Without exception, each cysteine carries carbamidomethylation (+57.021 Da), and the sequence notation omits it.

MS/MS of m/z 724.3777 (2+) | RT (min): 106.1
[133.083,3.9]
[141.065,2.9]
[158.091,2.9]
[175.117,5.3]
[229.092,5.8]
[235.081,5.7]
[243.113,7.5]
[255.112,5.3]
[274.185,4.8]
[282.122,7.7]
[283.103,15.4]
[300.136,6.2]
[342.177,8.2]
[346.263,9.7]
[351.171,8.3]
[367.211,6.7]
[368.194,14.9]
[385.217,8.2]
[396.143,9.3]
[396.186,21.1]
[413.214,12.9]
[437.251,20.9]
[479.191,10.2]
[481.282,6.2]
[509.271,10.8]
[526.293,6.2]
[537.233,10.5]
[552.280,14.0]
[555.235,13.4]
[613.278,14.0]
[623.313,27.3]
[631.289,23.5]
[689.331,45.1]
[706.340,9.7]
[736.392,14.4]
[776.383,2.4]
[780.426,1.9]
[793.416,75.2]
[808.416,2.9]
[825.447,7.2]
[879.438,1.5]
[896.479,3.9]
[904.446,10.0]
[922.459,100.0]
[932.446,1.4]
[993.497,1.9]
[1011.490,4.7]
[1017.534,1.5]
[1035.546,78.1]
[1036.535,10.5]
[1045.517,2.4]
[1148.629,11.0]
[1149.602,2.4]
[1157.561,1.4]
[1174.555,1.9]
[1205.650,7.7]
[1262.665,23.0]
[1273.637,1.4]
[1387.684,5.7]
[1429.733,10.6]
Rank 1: ANGGLIEGIADYVR
Est. probability: 98%
Modifications: none; Error: -4.0 ppm; Cleavages seen: 12 of 13; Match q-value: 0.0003; Precursor neutral mass: 1446.741 Da; Residues the ladder does not order: A1-N2
Fragment matches:
922.46,y8
1035.55,y9
793.42,y7
623.31,y5
1262.67,y12
396.19,b5-NH3
437.25,y3
283.10,b4-NH3
736.39,y6
552.28,y4
413.21,b5
1148.63,y10
509.27,b6-NH3
904.45,y8-H2O
342.18,int(NGGL)
385.22,a5
1205.65,y11
282.12,b4-H2O
243.11,b3
825.45,b9
526.29,b6
229.09,int(NGG)
175.12,y1
274.19,y2
896.48,b10
158.09,a2
808.42,b9-NH3
776.38,y7-NH3
993.50,b11-H2O
1174.56,b12
1017.53,y9-H2O
1157.56,b12-NH3
1273.64,b13

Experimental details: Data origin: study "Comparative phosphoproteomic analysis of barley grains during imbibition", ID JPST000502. Experimental condition: organism: Hordeum vulgare; strain: Golden Promise; material: embryo; extract: phosphopeptide enrichment (HAMMOC, titania). Proteins were cut into peptides with trypsin. Data acquired on TripleTOF 5600.